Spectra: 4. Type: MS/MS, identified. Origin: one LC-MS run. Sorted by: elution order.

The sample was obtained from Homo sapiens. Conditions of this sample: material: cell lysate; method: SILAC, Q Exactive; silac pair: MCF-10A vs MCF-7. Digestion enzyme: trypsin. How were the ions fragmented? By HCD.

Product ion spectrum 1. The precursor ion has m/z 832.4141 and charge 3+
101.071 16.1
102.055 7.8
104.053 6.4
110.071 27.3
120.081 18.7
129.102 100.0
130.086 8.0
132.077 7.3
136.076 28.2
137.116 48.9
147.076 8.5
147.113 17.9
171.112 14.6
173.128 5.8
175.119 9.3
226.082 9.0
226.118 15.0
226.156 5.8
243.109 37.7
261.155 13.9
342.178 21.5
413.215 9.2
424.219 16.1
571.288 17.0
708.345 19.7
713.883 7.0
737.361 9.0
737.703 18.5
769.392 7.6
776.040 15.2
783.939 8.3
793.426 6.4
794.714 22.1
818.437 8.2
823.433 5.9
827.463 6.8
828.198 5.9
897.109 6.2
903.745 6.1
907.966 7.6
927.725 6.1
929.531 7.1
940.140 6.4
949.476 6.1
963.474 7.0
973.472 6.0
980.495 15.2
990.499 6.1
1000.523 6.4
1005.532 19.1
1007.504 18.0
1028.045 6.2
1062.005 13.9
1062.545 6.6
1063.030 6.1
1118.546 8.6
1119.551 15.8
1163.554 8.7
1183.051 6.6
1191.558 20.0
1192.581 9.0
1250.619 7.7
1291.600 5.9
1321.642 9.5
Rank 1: IGN[Deamidated]SYFKEEKYKDAIHFYNK (very likely, 90%) / IGNSYFKEEKYKDAIHFYNK as its M+1 isotope (long shot, 5%)
Deamidation and a 13C precursor both add about 1 Da.
Bond coverage: 10 of 19
Fragment annotation (best match):
101.071 16.1 "?"
102.055 7.8 "immonium E"
104.053 6.4 "?"
110.071 27.3 "immonium H"
120.081 18.7 "immonium F"
129.102 100.0 "y1-H2O"
130.086 8.0 "y1-NH3"
132.077 7.3 "?"
136.076 28.2 "immonium Y"
137.116 48.9 "?"
147.076 8.5 "?"
147.113 17.9 "y1"
171.112 14.6 "b2"
173.128 5.8 "?"
175.119 9.3 "?"
226.082 9.0 "?"
226.118 15.0 "?"
226.156 5.8 "?"
243.109 37.7 "?"
261.155 13.9 "y2"
342.178 21.5 "?"
413.215 9.2 "?"
424.219 16.1 "y3"
571.288 17.0 "y4"
708.345 19.7 "y5"
713.883 7.0 "y11++"
737.361 9.0 "?"
737.703 18.5 "?"
769.392 7.6 "y12-H2O++"
776.040 15.2 "?"
783.939 8.3 "?"
793.426 6.4 "?"
794.714 22.1 "y19+++"
818.437 8.2 "?"
823.433 5.9 "?"
827.463 6.8 "?"
828.198 5.9 "?"
897.109 6.2 "?"
903.745 6.1 "?"
907.966 7.6 "?"
927.725 6.1 "?"
929.531 7.1 "?"
940.140 6.4 "?"
949.476 6.1 "?"
963.474 7.0 "?"
973.472 6.0 "?"
980.495 15.2 "y15++"
990.499 6.1 "?"
1000.523 6.4 "?"
1005.532 19.1 "?"
1007.504 18.0 "y8"
1028.045 6.2 "?"
1062.005 13.9 "?"
1062.545 6.6 "?"
1063.030 6.1 "?"
1118.546 8.6 "y9-NH3"
1119.551 15.8 "?"
1163.554 8.7 "?"
1183.051 6.6 "y19-NH3++"
1191.558 20.0 "y19++"
1192.581 9.0 "?"
1250.619 7.7 "?"
1291.600 5.9 "?"
1321.642 9.5 "?"

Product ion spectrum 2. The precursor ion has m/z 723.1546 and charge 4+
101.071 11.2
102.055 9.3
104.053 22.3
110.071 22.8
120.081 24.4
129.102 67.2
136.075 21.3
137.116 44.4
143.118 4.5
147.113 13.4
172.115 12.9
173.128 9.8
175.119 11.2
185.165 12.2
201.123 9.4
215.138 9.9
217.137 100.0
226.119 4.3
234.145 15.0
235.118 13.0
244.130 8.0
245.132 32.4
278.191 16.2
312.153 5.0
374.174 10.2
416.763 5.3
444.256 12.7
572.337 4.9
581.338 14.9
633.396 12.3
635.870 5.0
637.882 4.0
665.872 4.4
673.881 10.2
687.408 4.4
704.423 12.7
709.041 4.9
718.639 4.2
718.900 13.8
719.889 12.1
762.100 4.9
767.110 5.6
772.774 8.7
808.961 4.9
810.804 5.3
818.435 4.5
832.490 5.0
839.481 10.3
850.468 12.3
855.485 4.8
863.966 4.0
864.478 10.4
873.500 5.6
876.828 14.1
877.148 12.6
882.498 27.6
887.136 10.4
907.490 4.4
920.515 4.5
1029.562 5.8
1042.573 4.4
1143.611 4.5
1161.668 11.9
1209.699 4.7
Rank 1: MIESLTKDKVQAGDVITIDKATGKISK (very likely, 90%)
Bond coverage: 12 of 26
Fragment annotation:
101.071 11.2 "immonium Q"
102.055 9.3 "immonium E"
104.053 22.3 "immonium M"
110.071 22.8 "?"
120.081 24.4 "?"
129.102 67.2 "y1-H2O"
136.075 21.3 "?"
137.116 44.4 "?"
143.118 4.5 "?"
147.113 13.4 "y1"
172.115 12.9 "?"
173.128 9.8 "internal-SL-CO"
175.119 11.2 "?"
185.165 12.2 "?"
201.123 9.4 "internal-SL"
215.138 9.9 "internal-LT"
217.137 100.0 "a2"
226.119 4.3 "?"
234.145 15.0 "y2"
235.118 13.0 "?"
244.130 8.0 "internal-KD"
245.132 32.4 "b2"
278.191 16.2 "?"
312.153 5.0 "?"
374.174 10.2 "b3"
416.763 5.3 "y8++"
444.256 12.7 "?"
572.337 4.9 "y11-H2O++"
581.338 14.9 "y11++"
633.396 12.3 "y6"
635.870 5.0 "?"
637.882 4.0 "y12++"
665.872 4.4 "?"
673.881 10.2 "?"
687.408 4.4 "y13++"
704.423 12.7 "y7"
709.041 4.9 "?"
718.639 4.2 "p-H2O++++"
718.900 13.8 "p-NH3++++"
719.889 12.1 "?"
762.100 4.9 "?"
767.110 5.6 "?"
772.774 8.7 "y22+++"
808.961 4.9 "y16++"
810.804 5.3 "?"
818.435 4.5 "?"
832.490 5.0 "?"
839.481 10.3 "y24+++"
850.468 12.3 "?"
855.485 4.8 "?"
863.966 4.0 "?"
864.478 10.4 "y17-NH3++"
873.500 5.6 "?"
876.828 14.1 "?"
877.148 12.6 "?"
882.498 27.6 "y25+++"
887.136 10.4 "?"
907.490 4.4 "?"
920.515 4.5 "?"
1029.562 5.8 "b19++"
1042.573 4.4 "?"
1143.611 4.5 "?"
1161.668 11.9 "y11"
1209.699 4.7 "?"

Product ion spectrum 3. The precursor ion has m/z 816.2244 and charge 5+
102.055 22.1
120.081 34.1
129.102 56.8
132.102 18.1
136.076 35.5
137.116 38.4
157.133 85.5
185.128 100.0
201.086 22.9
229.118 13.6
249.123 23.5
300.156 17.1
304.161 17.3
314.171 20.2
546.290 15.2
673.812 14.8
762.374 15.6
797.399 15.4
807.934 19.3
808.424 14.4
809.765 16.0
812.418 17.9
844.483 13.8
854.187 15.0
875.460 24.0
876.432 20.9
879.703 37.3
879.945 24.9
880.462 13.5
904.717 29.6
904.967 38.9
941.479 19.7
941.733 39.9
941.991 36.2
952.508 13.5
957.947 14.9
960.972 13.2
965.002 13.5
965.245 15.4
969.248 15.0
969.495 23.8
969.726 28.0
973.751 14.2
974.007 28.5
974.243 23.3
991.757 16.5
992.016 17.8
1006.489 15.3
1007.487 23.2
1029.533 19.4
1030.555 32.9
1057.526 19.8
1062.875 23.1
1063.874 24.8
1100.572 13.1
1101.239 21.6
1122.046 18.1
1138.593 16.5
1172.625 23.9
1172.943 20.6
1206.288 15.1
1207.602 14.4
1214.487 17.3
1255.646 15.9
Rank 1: IAEFTTNLTEEEEKSKSLAKLKNKHEAMITDLEER as its M+1 isotope (very likely, 85%)
Bond coverage: 10 of 34
Fragment annotation:
102.055 22.1 "immonium E"
120.081 34.1 "immonium F"
129.102 56.8 "?"
132.102 18.1 "?"
136.076 35.5 "?"
137.116 38.4 "?"
157.133 85.5 "a2"
185.128 100.0 "b2"
201.086 22.9 "?"
229.118 13.6 "?"
249.123 23.5 "?"
300.156 17.1 "?"
304.161 17.3 "y2"
314.171 20.2 "b3"
546.290 15.2 "y4"
673.812 14.8 "?"
762.374 15.6 "y6"
797.399 15.4 "?"
807.934 19.3 "?"
808.424 14.4 "?"
809.765 16.0 "?"
812.418 17.9 "p-H2O^5"
844.483 13.8 "?"
854.187 15.0 "?"
875.460 24.0 "y7"
876.432 20.9 "?"
879.703 37.3 "?"
879.945 24.9 "?"
880.462 13.5 "?"
904.717 29.6 "?"
904.967 38.9 "y15-H2O++"
941.479 19.7 "?"
941.733 39.9 "?"
941.991 36.2 "?"
952.508 13.5 "?"
957.947 14.9 "?"
960.972 13.2 "b17-NH3++"
965.002 13.5 "?"
965.245 15.4 "?"
969.248 15.0 "?"
969.495 23.8 "y16-NH3++"
969.726 28.0 "?"
973.751 14.2 "?"
974.007 28.5 "?"
974.243 23.3 "?"
991.757 16.5 "?"
992.016 17.8 "?"
1006.489 15.3 "y8"
1007.487 23.2 "y8 M+1"
1029.533 19.4 "?"
1030.555 32.9 "?"
1057.526 19.8 "?"
1062.875 23.1 "y27+++"
1063.874 24.8 "?"
1100.572 13.1 "y28+++"
1101.239 21.6 "?"
1122.046 18.1 "?"
1138.593 16.5 "y29+++"
1172.625 23.9 "?"
1172.943 20.6 "?"
1206.288 15.1 "?"
1207.602 14.4 "?"
1214.487 17.3 "?"
1255.646 15.9 "?"

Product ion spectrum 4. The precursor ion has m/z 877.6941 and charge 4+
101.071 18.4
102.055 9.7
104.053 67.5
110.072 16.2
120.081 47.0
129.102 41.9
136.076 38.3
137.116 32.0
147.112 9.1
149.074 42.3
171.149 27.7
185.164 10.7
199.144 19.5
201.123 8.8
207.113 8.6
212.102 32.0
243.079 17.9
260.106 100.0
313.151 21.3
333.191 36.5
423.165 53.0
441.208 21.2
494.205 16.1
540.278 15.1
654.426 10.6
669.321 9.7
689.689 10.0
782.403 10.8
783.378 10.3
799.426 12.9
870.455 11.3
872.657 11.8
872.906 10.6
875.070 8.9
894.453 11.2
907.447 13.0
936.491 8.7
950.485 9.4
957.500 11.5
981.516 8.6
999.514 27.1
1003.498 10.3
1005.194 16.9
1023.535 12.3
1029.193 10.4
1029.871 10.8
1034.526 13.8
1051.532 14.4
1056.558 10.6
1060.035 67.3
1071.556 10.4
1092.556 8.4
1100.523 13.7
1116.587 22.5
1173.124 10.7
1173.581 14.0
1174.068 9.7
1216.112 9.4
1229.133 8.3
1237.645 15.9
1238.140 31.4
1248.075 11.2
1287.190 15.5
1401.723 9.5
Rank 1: MQYAPNTQVEILPQGHESPIFKQFFKDWK as its M+1 isotope (very likely, 85%)
Bond coverage: 12 of 28
Fragment annotation:
101.071 18.4 "immonium Q"
102.055 9.7 "immonium E"
104.053 67.5 "immonium M"
110.072 16.2 "immonium H"
120.081 47.0 "immonium F"
129.102 41.9 "y1-H2O"
136.076 38.3 "immonium Y"
137.116 32.0 "?"
147.112 9.1 "y1"
149.074 42.3 "?"
171.149 27.7 "?"
185.164 10.7 "?"
199.144 19.5 "?"
201.123 8.8 "?"
207.113 8.6 "?"
212.102 32.0 "internal-PN"
243.079 17.9 "b2-NH3"
260.106 100.0 "b2"
313.151 21.3 "internal-PNT"
333.191 36.5 "y2"
423.165 53.0 "b3"
441.208 21.2 "internal-PNTQ"
494.205 16.1 "b4"
540.278 15.1 "internal-PNTQV"
654.426 10.6 "?"
669.321 9.7 "internal-PNTQVE"
689.689 10.0 "?"
782.403 10.8 "?"
783.378 10.3 "?"
799.426 12.9 "?"
870.455 11.3 "y6"
872.657 11.8 "?"
872.906 10.6 "?"
875.070 8.9 "?"
894.453 11.2 "?"
907.447 13.0 "?"
936.491 8.7 "?"
950.485 9.4 "?"
957.500 11.5 "?"
981.516 8.6 "?"
999.514 27.1 "?"
1003.498 10.3 "?"
1005.194 16.9 "y25+++"
1023.535 12.3 "?"
1029.193 10.4 "?"
1029.871 10.8 "?"
1034.526 13.8 "?"
1051.532 14.4 "y17-NH3++"
1056.558 10.6 "?"
1060.035 67.3 "y17++"
1071.556 10.4 "?"
1092.556 8.4 "?"
1100.523 13.7 "?"
1116.587 22.5 "y18++"
1173.124 10.7 "y19++"
1173.581 14.0 "?"
1174.068 9.7 "?"
1216.112 9.4 "?"
1229.133 8.3 "y20-NH3++"
1237.645 15.9 "y20++"
1238.140 31.4 "y20++ M+1"
1248.075 11.2 "?"
1287.190 15.5 "y21++"
1401.723 9.5 "y23++"